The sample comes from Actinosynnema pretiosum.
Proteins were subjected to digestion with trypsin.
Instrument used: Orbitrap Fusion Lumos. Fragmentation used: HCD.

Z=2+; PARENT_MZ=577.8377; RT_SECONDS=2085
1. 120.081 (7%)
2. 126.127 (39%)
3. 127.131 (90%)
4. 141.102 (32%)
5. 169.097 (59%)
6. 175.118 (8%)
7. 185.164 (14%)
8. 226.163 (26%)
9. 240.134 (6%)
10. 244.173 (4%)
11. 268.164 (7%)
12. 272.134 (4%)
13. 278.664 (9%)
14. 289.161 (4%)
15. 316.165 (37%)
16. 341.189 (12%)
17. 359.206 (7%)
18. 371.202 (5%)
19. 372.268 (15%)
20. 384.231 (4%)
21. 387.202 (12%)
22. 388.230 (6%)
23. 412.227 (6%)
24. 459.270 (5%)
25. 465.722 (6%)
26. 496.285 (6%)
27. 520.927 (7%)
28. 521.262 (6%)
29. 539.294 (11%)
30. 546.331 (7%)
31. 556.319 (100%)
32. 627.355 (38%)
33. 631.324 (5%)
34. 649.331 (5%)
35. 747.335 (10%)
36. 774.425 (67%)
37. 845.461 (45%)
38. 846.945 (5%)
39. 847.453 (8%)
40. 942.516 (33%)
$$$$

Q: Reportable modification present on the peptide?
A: Modifications to report: none.

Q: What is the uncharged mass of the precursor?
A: 1153.661 Da; that is (m/z − 1.00728) times 2.

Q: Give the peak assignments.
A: 175.118 -> y1, 289.161 -> y3, 388.230 -> y4, 459.270 -> y5, 556.319 -> y6, 278.664 -> y6²⁺, 627.355 -> y7, 774.425 -> y8, 845.461 -> y9, 942.516 -> y10, 272.134 -> y3-NH3, 371.202 -> y4-NH3, 539.294 -> y6-NH3, 185.164 -> a2, 141.102 -> internal PA-CO, 169.097 -> internal PA, 240.134 -> internal APA, 268.164 -> internal VPA, 316.165 -> internal PAF, 387.202 -> internal PAFA, 120.081 -> imm. F

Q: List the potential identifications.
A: LVPAFAPAVGGR
Probability: 0.99